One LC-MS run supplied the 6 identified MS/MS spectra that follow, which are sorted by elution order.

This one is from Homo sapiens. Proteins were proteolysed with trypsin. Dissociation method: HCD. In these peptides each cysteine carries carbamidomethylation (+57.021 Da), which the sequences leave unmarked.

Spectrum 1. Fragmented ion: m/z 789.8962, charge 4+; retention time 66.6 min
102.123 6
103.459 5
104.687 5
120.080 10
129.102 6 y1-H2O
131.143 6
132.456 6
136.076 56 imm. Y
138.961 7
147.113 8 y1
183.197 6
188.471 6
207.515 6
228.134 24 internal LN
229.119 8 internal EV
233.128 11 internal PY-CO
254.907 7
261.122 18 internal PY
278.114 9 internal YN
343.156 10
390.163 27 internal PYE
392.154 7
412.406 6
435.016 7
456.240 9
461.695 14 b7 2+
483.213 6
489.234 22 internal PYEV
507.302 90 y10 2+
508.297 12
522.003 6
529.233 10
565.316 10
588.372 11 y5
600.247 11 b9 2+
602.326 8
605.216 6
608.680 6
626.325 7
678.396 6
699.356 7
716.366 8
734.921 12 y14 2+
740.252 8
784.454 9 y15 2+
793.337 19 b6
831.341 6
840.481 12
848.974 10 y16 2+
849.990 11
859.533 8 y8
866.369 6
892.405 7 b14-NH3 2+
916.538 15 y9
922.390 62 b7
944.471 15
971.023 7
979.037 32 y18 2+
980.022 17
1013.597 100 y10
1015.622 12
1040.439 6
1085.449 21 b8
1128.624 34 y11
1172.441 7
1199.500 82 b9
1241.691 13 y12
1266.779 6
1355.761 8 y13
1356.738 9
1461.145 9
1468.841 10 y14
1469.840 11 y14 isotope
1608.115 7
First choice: TDREYQEYNPYEVLNLDPGATVAEIKK isolated at M+1
Conf.: highly likely

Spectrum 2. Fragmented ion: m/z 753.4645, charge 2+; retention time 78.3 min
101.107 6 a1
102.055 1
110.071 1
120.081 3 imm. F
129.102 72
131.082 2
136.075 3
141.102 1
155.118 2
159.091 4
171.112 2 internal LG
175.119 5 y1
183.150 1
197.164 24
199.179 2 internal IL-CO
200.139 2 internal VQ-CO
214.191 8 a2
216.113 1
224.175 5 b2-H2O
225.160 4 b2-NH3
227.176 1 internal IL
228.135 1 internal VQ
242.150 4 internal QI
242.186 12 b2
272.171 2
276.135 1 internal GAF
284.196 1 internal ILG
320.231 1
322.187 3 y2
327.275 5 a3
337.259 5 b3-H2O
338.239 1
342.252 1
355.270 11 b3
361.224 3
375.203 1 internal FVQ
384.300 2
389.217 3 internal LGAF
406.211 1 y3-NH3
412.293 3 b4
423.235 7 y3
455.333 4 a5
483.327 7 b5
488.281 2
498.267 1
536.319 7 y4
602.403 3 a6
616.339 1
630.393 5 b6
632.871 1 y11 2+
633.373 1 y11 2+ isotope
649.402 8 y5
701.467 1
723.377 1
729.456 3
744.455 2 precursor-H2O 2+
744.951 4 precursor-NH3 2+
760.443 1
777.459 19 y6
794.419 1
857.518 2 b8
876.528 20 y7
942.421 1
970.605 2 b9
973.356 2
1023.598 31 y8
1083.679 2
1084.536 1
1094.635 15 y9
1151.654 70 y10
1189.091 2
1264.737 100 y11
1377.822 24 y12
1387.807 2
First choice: KILGAFVQIITFR
Conf.: almost certain

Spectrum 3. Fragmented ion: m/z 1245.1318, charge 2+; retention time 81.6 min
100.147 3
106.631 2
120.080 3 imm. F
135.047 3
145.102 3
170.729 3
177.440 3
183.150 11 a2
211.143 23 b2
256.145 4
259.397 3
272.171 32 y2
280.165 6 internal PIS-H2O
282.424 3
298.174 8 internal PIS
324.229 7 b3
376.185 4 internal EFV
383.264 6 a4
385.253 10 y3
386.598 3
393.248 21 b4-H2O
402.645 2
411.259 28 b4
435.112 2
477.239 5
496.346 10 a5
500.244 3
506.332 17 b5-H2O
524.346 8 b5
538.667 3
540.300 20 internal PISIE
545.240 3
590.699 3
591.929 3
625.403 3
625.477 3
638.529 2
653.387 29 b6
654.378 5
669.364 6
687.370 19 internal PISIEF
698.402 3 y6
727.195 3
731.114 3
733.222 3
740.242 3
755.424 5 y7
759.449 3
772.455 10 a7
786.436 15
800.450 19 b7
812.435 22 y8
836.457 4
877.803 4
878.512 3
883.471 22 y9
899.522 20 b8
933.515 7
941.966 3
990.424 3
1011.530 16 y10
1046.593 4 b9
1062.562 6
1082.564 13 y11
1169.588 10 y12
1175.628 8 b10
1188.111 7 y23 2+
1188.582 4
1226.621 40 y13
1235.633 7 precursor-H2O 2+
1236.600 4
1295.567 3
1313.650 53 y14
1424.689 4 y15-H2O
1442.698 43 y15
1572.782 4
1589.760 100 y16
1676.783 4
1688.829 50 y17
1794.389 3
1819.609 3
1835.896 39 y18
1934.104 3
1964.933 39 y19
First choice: IPISIEFVFESGSAQAGGNQALPR isolated at M+1
Conf.: highly likely

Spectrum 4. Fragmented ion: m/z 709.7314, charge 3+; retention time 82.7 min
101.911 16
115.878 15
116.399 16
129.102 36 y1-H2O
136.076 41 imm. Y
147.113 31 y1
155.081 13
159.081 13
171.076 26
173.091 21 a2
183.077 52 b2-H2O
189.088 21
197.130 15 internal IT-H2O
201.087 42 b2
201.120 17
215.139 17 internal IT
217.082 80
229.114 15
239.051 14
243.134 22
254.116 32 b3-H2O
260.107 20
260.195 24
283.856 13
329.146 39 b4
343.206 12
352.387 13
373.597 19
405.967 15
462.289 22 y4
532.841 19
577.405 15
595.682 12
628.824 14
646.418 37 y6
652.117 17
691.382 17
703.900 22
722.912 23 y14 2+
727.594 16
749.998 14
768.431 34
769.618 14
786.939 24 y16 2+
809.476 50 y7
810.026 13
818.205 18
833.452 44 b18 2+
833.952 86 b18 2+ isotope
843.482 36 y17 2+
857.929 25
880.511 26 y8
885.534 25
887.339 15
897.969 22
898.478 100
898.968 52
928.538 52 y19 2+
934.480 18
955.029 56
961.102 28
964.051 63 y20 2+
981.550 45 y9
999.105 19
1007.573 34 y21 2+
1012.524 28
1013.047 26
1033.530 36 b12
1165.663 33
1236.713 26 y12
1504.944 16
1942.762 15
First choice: (ac)-ASAGLLGAHAAAITAYALTLTK
Conf.: almost certain

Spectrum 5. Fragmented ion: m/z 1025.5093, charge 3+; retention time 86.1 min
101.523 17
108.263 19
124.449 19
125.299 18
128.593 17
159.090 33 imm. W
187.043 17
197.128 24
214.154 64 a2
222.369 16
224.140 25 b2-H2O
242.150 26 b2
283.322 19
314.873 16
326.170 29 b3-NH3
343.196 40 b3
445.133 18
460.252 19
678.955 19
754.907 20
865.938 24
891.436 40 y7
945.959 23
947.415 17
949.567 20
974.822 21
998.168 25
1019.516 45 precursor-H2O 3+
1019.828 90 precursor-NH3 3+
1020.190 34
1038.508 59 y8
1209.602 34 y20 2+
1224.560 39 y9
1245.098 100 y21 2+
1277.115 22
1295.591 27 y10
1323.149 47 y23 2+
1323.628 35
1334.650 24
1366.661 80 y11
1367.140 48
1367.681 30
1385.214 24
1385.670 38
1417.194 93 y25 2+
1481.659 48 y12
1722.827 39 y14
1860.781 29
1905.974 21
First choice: QLTSGVAM(ox)AQVLHQIDAAWFNESWLSR
Conf.: highly likely

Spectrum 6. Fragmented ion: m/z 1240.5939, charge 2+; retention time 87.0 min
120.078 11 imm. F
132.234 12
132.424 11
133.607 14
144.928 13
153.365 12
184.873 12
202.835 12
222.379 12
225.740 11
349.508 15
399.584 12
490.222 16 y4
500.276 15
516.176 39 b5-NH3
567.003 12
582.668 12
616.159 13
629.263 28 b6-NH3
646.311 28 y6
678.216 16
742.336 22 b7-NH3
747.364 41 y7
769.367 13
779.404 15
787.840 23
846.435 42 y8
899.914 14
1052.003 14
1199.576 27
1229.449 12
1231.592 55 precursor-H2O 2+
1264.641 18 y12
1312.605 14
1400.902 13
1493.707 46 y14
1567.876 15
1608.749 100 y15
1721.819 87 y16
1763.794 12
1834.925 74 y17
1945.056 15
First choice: QAADM(ox)ILLDDNFASIVTGVEEGR
Conf.: highly likely